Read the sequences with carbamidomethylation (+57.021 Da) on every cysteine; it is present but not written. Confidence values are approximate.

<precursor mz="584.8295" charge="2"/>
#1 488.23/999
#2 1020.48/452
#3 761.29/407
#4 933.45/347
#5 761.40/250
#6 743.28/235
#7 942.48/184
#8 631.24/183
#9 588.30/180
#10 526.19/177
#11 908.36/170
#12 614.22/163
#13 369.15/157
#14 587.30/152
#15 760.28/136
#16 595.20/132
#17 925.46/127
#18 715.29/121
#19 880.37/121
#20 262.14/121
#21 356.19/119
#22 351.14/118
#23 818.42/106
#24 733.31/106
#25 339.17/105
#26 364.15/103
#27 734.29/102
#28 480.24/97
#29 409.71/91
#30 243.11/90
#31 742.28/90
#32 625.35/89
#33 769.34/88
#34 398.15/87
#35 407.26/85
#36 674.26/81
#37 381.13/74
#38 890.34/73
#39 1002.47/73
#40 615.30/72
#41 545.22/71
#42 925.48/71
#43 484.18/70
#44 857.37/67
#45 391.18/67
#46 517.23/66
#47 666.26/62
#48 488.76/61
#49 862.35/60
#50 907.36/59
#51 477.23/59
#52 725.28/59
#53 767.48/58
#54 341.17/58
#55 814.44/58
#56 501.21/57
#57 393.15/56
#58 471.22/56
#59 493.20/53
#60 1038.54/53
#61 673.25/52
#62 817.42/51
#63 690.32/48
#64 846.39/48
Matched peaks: y2 at 262.14, y3 at 391.18, y4 at 488.23, y5 at 587.30, y7 at 814.44, y8 at 942.48, y8-NH3 at 925.46, y9-NH3 at 1038.54, IQN internal at 356.19
Top hit: LIQNLVPEDK
Certainty: almost certain
Calculated monoisotopic mass: 1167.6499 Da; Precursor error: -4.7 ppm; Bond coverage: 6 of 9; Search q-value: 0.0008; Protein: L-lactate dehydrogenase C chain (Ldhc, P00342); Species: Mus musculus; Measured neutral mass: 1167.644 Da; Termini: one end was not made by the enzyme

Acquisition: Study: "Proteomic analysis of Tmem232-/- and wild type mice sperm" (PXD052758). The material is from Mus musculus. Sample details: material: sperm from caudal epididymis; time: 8 weeks old; multiplexed genotypes: Tmem232 knockout and wild type. Digestion was done with trypsin. The mass spectrometer used for acquisition was timsTOF Pro. These are deconvoluted peaks, so an ion of higher charge, the precursor included, can appear at its 1+ m/z.